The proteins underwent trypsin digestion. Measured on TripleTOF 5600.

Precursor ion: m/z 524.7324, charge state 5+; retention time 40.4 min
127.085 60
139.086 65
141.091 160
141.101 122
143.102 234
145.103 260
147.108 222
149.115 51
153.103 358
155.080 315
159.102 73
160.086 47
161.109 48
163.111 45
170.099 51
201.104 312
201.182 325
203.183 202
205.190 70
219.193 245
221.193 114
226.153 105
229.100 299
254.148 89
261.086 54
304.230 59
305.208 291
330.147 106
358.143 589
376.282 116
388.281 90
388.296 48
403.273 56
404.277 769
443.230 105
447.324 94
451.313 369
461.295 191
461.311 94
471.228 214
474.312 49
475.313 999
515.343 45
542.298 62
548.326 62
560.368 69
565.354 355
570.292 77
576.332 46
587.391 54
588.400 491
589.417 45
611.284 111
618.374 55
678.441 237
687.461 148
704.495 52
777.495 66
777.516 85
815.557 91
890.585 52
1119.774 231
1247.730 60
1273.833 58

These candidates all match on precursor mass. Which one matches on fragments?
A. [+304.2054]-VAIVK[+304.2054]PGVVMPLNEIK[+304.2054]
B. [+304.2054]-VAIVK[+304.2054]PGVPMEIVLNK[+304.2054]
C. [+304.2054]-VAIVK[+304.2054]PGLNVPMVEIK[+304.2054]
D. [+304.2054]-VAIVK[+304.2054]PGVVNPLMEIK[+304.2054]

Result: B, [+304.2054]-VAIVK[+304.2054]PGVPMEIVLNK[+304.2054].

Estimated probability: 0.99
Interpreted peaks:
internal PGV	254.15
whole tag	305.21
a1	376.28
b1	404.28
a2	447.32
y1	451.31
b2	475.31
y2-NH3	548.33
y2	565.35
internal PMEIV	570.29
b3	588.40
internal PGVPME	611.28
y3	678.44
b4	687.46
y4	777.52
y5	890.59
b5	1119.77
y8	1247.73
b7	1273.83